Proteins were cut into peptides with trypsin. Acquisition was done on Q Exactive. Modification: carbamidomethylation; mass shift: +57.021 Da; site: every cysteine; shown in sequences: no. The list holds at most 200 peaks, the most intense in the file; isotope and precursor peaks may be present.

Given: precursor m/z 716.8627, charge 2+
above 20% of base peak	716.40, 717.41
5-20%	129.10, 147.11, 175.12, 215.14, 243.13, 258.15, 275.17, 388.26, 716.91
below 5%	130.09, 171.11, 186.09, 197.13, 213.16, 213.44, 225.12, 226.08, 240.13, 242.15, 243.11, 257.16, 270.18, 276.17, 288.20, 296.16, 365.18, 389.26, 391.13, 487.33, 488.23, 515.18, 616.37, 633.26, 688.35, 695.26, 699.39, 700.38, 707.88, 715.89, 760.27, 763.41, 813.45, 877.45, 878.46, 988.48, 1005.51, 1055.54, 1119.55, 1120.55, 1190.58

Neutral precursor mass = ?
Mass (neutral) 1431.711 Da, computed as (m/z − 1.00728) × 2.

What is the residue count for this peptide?
A total of 12 residues.

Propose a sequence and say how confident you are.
{"ELANQNM[Oxidation]EVLQK": 0.99}

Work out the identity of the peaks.
129.10 (y1-H2O), 130.09 (y1-NH3), 147.11 (y1), 186.09 (AN internal), 213.16 (VL internal), 215.14 (a2), 225.12 (b2-H2O), 242.15 (LQ internal), 243.11 (NQ internal), 243.13 (b2), 257.16 (y2-H2O), 258.15 (y2-NH3), 275.17 (y2), 296.16 (b3-H2O), 388.26 (y3), 389.26 (y3 isotope), 391.13 (NM[Oxidation]E internal), 487.33 (y4), 616.37 (y5), 763.41 (y6), 813.45 (y7-CH4SO), 877.45 (y7), 878.46 (y7 isotope), 988.48 (y8-NH3), 1005.51 (y8), 1119.55 (y9), 1120.55 (y9 isotope), 1190.58 (y10)

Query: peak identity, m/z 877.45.
m/z: 877.45 | Ion: y7 | Description: the last 7 residues (NMEVLQK), charge 1+

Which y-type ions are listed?
y1, y2, y3, y4, y5, y6, y7, y8, y9 and y10.